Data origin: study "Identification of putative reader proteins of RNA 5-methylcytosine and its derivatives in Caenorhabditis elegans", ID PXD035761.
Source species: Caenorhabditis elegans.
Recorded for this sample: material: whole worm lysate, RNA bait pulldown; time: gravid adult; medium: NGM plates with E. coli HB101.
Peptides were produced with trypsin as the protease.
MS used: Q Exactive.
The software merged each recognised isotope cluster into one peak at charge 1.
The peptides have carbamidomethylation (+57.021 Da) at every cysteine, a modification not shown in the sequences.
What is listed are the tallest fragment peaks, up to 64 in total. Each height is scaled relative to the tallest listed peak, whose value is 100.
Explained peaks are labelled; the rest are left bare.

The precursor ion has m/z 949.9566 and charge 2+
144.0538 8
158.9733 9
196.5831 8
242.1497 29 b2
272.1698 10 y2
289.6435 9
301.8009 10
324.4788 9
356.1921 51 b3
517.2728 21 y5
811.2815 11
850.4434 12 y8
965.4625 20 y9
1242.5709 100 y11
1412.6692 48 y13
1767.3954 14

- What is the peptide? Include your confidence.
  * LQNMGINYDFSVSGTPR [near certain]

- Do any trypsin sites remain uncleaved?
  No.